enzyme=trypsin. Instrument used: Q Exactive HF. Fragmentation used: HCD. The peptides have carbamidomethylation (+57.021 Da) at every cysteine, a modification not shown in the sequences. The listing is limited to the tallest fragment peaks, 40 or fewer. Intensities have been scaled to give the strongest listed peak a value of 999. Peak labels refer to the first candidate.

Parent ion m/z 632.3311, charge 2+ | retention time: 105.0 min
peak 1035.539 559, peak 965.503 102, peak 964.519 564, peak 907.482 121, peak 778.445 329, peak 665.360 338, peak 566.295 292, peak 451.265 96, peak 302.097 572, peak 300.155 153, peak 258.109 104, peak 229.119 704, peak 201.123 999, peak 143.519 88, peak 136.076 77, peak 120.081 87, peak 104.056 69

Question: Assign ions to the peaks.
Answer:
mz,ion
136.076,imm(Y)
201.123,a2
229.119,b2
258.109,internal AGE
300.155,b3
451.265,y3
566.295,y4
665.360,y5
778.445,y6
907.482,y7
964.519,y8
1035.539,y9

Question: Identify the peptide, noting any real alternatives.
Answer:
1. DLAGELVDLYR (secure)

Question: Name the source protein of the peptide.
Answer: PTS cellobiose transporter subunit IIA (BSQ49_01220, A0A3S6QMB2, Liquorilactobacillus hordei), residues 90 to 100.

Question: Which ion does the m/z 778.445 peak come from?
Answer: m/z 778.445 is assigned as y6, that is, the last 6 residues (LVDLYR), charge 1+.

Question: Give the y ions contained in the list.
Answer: y3, y4, y5, y6, y7, y8 and y9.